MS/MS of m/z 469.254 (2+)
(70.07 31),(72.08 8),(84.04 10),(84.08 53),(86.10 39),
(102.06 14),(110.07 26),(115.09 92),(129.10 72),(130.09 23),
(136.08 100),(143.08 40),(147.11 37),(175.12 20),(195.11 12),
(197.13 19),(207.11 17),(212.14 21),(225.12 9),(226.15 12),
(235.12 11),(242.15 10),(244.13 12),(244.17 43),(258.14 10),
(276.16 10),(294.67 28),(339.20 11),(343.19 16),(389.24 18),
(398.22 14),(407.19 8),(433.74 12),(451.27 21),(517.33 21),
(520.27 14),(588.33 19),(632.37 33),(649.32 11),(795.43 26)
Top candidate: AAYDKLEK (confidence 99%)
Mods: none | Formula: C42H68N10O14 | Monoisotopic mass: 936.4916 Da | Neutral mass: 936.493 Da | Specificity: one end was not made by the enzyme | Order not fixed by the main ion series: none
Annotation:
- y1 +K, 147.11
- y2 +E, 276.16
- y3 +L, 389.24
- y4 +K, 517.33
- y5 +D, 632.37
- y6 +Y, 795.43
- y6++, 398.22
- y7++ +A, 433.74
- b2 +AA, 143.08
- y1-H2O, 129.10
- y1-NH3, 130.09
- y2-H2O, 258.14
- a2, 115.09
- int(DK), 244.13
- int(YDK), 407.19
- int(YDKL), 520.27
- E-H2O immonium, 84.04
- K-NH3 immonium, 84.08
- L/I immonium, 86.10
- E immonium, 102.06
- Y immonium, 136.08

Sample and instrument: Source organism: Homo sapiens. The proteins were cleaved with trypsin. These are HCD spectra acquired on Q Exactive HF.